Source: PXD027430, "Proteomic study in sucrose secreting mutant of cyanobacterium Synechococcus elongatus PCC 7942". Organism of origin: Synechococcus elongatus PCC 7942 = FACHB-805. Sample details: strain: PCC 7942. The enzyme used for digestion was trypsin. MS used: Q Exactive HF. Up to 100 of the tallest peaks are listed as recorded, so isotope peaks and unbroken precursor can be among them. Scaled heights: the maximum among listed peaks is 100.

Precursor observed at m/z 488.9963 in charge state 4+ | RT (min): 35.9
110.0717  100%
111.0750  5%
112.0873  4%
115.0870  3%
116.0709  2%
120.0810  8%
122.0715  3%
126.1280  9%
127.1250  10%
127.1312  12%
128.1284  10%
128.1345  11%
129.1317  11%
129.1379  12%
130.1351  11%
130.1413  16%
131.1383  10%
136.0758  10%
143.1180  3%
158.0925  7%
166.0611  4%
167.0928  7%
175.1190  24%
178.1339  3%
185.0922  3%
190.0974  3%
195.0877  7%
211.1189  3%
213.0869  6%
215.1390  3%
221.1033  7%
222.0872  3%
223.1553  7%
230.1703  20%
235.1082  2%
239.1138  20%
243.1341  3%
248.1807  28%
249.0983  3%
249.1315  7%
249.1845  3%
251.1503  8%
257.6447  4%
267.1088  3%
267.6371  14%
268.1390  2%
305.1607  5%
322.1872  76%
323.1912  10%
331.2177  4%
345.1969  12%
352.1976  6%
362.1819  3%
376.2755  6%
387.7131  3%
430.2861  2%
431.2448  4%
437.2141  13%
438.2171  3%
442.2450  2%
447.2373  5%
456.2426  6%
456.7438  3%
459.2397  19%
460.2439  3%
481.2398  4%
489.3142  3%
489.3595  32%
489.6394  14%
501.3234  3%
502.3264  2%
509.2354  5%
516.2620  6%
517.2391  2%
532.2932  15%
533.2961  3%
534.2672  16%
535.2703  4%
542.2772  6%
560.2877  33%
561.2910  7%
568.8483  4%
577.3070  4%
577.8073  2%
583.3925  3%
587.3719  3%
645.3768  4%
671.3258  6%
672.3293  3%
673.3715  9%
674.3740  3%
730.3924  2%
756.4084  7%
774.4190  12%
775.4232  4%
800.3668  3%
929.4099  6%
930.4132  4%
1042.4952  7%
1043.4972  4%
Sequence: (tmt)-DNTITHLEEHPDFR - confident
Elemental formula: C82[13C]4H130N23[15N]O28; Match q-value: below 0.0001; Observed mass: 1951.956 Da; Stretches of unproven order: none
What each peak is: 175.1190 = y1, 322.1872 = y2, 437.2141 = y3, 534.2672 = y4, 267.6371 = y4^2, 671.3258 = y5, 800.3668 = y6, 929.4099 = y7, 1042.4952 = y8, 345.1969 = b1, 459.2397 = b2, 560.2877 = b3, 673.3715 = b4, 774.4190 = b5, 456.2426 = b6^2, 577.3070 = b8^2, 158.0925 = y1-17, 305.1607 = y2-17, 517.2391 = y4-17, 542.2772 = b3-18, 756.4084 = b5-18, 447.2373 = b6-18^2, 431.2448 = a2, 532.2932 = a3, 645.3768 = a4, 185.0922 = int(PD-28), 211.1189 = int(TH-28), 213.0869 = int(PD), 215.1390 = int(TI), 221.1033 = int(TH-18), 223.1553 = int(HL-28), 239.1138 = int(TH), 243.1341 = int(LE), 249.0983 = int(EH-18), 251.1503 = int(HL), 267.1088 = int(EH), 352.1976 = int(ITH), 481.2398 = int(THLE), 509.2354 = int(HLEE), 110.0717 = Imm-H, 112.0873 = Imm-R-17, 120.0810 = Imm-F, 230.1703 = cleaved tag, 126.1280 = tag reporter, 127.1250 = tag reporter, 127.1312 = tag reporter, 128.1284 = tag reporter, 128.1345 = tag reporter, 129.1317 = tag reporter, 129.1379 = tag reporter, 130.1351 = tag reporter, 130.1413 = tag reporter, 131.1383 = tag reporter, 111.0750 = Imm-H isotope, 268.1390 = y4^2 isotope, 323.1912 = y2 isotope, 438.2171 = y3 isotope, 456.7438 = b6^2 isotope, 460.2439 = b2 isotope, 533.2961 = a3 isotope, 535.2703 = y4 isotope, 561.2910 = b3 isotope, 577.8073 = b8^2 isotope, 672.3293 = y5 isotope, 674.3740 = b4 isotope, 775.4232 = b5 isotope, 930.4132 = y7 isotope, 1043.4972 = y8 isotope